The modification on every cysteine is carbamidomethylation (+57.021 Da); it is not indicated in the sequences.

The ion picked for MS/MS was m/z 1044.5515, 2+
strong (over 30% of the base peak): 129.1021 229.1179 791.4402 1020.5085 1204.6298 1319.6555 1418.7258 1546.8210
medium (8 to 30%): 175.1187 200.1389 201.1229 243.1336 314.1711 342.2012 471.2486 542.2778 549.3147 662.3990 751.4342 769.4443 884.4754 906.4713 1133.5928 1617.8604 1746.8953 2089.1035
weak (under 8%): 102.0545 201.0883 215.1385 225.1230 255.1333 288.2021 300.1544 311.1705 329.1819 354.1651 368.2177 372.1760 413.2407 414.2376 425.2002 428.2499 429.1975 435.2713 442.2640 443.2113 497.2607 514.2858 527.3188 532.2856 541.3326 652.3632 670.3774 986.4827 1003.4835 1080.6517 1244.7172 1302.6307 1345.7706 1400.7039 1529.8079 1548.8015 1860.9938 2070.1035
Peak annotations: 175.12 y1 +R, 288.20 y2 +L, 435.27 y3 +F, 549.31 y4 +N, 662.40 y5 +I, 791.44 y6 +E, 906.47 y7 +D, 1020.51 y8 +N, 1133.59 y9 +L, 1204.63 y10 +A, 1319.66 y11 +D, 1418.73 y12 +V, 1546.82 y13 +K, 1617.86 y14 +A, 1746.90 y15 +E, 229.12 b2 +VE, 342.20 b3 +L, 471.25 b4 +E, 542.28 b5 +A, 670.38 b6 +K, 769.44 b7 +V, 884.48 b8 +D, 532.29 y4-NH3, 1003.48 y8-NH3, 1302.63 y11-NH3, 1400.70 y12-H2O, 1529.81 y13-NH3, 652.36 b6-H2O, 751.43 b7-H2O, 201.12 a2, 514.29 a5, 200.14 AK internal, 201.09 EA internal, 215.14 EL-CO internal, 225.12 EL-H2O internal, 243.13 EL internal, 300.15 DAL internal, 311.17 EAK-H2O internal, 314.17 LEA internal, 329.18 EAK internal, 354.17 ELE-H2O internal, 372.18 ELE internal, 414.24 AKVD internal, 428.25 EAKV internal, 442.26 LEAK internal, 443.21 ELEA internal, 102.05 imm E
Potential peptides:
#1 VELEAKVDALNDEINFLR: 0.99
Mods: none | Monoisotopic mass: 2087.0899 Da | Mass error: -0.7 ppm | Matched intensity: 88% | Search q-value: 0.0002 | Order not shown by the fragments: V1-E2

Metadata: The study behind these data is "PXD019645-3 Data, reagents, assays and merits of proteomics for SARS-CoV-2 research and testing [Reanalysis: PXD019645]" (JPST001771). Conditions of this sample: material: cells. Enzyme: trypsin. The measurements were made on Orbitrap Fusion Lumos.